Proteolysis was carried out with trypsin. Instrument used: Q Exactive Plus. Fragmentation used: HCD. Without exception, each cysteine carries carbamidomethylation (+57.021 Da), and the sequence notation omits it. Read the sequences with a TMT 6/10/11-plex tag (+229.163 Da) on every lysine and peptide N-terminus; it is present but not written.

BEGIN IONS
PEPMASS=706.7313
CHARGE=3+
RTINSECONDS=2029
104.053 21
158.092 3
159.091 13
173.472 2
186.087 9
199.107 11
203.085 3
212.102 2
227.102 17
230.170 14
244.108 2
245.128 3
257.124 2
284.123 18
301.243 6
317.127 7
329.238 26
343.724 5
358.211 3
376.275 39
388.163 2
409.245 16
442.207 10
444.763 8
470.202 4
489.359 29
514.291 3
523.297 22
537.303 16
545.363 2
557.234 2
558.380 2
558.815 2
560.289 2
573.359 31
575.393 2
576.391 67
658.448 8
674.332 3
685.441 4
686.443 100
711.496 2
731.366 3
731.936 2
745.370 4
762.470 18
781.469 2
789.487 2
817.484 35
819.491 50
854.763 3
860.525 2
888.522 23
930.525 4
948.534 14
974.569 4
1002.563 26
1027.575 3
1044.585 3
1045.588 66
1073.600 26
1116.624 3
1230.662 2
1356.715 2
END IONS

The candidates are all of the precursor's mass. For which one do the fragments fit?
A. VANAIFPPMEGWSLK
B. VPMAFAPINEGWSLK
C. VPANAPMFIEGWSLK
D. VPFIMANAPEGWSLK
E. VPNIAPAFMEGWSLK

Option D: VPFIMANAPEGWSLK. Matched ions (b and y): 8 for A, 8 for B, 8 for C, 19 for D and 8 for E.

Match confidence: very high, 99%
Ion assignments: 104.053 -> immonium M, 158.092 -> int AN-CO, 159.091 -> immonium W, 186.087 -> int AN, 199.107 -> int PE-CO, 203.085 -> int MA, 227.102 -> int PE, 230.170 -> intact tag, 244.108 -> int GW, 245.128 -> int PF, 257.124 -> int ANA, 284.123 -> int PEG, 301.243 -> a1, 317.127 -> int MAN, 329.238 -> b1, 358.211 -> int PFI, 376.275 -> y1, 388.163 -> int MANA, 470.202 -> int PEGW, 489.359 -> y2, 514.291 -> y7-H2O++, 523.297 -> y7++, 545.363 -> a3, 557.234 -> int PEGWS, 558.380 -> y3-H2O, 558.815 -> y8++, 560.289 -> int PFIMA, 573.359 -> b3, 576.391 -> y3, 658.448 -> a4, 674.332 -> int PFIMAN, 686.443 -> b4, 762.470 -> y4, 789.487 -> a5, 817.484 -> b5, 819.491 -> y5, 860.525 -> a6, 888.522 -> b6, 930.525 -> y6-H2O, 948.534 -> y6, 974.569 -> a7, 1002.563 -> b7, 1027.575 -> y7-H2O, 1045.588 -> y7, 1073.600 -> b8, 1116.624 -> y8, 1230.662 -> y9, 1356.715 -> b11